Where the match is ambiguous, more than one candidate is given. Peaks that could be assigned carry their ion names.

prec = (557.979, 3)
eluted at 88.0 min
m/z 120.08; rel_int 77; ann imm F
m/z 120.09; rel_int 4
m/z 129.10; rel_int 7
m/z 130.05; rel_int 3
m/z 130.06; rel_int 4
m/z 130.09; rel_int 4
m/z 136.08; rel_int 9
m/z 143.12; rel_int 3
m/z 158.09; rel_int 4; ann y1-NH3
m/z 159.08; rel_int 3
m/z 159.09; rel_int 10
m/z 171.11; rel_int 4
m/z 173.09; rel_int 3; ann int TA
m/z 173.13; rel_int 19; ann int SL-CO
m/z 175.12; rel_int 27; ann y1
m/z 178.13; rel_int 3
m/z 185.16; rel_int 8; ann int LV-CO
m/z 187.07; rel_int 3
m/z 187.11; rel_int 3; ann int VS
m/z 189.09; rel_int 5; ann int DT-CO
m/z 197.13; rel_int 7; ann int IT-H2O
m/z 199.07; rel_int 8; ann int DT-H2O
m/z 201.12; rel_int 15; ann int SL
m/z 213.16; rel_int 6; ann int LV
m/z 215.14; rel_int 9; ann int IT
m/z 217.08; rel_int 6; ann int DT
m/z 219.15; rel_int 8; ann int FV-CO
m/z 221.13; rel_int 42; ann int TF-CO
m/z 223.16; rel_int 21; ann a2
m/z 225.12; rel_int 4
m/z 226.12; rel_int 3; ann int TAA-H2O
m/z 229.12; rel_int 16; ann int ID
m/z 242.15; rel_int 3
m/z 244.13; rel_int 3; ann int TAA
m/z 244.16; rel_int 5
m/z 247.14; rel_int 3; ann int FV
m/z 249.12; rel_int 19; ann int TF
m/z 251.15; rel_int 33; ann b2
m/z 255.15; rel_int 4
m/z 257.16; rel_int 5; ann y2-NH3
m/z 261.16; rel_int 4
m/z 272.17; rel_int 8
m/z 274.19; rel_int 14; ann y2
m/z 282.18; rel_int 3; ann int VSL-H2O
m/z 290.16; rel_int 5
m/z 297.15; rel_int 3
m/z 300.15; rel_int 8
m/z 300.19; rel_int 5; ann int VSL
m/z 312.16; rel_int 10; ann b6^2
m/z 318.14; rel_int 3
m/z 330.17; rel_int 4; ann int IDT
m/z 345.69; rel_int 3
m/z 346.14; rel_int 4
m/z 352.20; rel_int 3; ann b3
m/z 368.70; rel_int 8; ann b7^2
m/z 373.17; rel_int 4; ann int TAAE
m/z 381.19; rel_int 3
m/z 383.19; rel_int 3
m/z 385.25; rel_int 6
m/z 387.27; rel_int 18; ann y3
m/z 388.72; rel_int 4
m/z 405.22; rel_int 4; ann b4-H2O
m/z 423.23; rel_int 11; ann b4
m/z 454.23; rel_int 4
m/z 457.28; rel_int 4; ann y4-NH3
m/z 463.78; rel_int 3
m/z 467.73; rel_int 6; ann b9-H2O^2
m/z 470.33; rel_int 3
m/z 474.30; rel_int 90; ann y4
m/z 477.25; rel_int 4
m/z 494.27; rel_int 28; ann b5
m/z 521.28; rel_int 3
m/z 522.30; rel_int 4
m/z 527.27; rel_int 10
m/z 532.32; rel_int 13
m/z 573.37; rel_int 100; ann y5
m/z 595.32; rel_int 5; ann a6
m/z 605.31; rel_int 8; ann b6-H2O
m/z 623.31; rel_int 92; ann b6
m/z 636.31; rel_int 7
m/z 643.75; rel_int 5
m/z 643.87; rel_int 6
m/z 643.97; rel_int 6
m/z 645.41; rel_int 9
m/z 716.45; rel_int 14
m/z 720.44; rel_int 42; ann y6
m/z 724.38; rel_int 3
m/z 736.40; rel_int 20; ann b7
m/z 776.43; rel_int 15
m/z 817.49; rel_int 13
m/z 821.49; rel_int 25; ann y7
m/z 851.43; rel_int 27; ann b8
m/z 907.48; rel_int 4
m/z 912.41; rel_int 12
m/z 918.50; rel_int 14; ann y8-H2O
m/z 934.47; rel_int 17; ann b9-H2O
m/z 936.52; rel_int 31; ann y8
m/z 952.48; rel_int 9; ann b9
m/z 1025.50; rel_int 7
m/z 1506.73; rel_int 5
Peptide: HITAAEIDTFVSLVR
Match confidence: almost certain, 99%
Calculated monoisotopic mass: 1670.8992 Da | Share of listed intensity explained: 77% | Cleavages seen: 13 of 14 | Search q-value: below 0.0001 | From protein: Inositol 1,4,5-trisphosphate-gated calcium channel ITPR1 (Itpr1, P11881) | Organism: Mus musculus | Order not fixed by the main ion series: H1-I2

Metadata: Species: Mus musculus. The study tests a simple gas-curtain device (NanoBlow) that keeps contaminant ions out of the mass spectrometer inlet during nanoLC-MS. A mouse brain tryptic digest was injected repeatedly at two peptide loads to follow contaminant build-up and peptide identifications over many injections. Experimental condition: material: brain tryptic digest; dose: 100 ng peptide injected. Protein cleavage by trypsin. Fragment spectra were generated by HCD and measured on Q Exactive.